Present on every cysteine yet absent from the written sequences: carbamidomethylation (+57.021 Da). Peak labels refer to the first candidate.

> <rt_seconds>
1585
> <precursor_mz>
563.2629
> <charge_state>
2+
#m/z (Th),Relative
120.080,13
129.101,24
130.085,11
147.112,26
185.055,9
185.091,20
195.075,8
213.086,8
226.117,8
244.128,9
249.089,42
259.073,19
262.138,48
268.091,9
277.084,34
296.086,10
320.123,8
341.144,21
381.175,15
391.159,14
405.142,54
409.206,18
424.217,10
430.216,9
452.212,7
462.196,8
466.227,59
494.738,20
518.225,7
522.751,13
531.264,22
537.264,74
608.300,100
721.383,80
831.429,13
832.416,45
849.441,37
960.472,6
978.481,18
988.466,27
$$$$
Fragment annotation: 147.112 y1 +K, 262.138 y2 +D, 409.206 y3 +F, 466.227 y4 +G, 537.264 y5 +A, 608.300 y6 +A, 721.383 y7 +L, 849.441 y8 +Q, 978.481 y9 +E, 277.084 b2 +M[Oxidation]E, 405.142 b3 +Q, 518.225 b4 +L, 129.101 y1-H2O, 130.085 y1-NH3, 244.128 y2-H2O, 831.429 y8-H2O, 832.416 y8-NH3, 960.472 y9-H2O, 213.086 b2-CH4SO, 259.073 b2-H2O, 341.144 b3-CH4SO, 249.089 a2, 531.264 prec-CH4SO++, 320.123 internal GFD, 391.159 internal AGFD, 120.080 imm(F)
Ranked matches:
  M[Oxidation]EQLAAGFDK (99%)
Modified residues: oxidation on M1 | Elemental formula: C48H76N12O17S | Share of listed intensity explained: 82% | Backbone bonds with an ion: 9 of 9 | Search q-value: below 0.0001 | Measured neutral mass: 1124.511 Da

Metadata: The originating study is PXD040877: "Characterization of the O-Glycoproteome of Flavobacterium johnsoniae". The sample comes from Flavobacterium johnsoniae UW101. Recorded for this sample: strain: UW101; material: soluble fraction; extract: SDS-PAGE gel bands, trypsin digest. Digestion protease: trypsin. Measured on Orbitrap Fusion Lumos.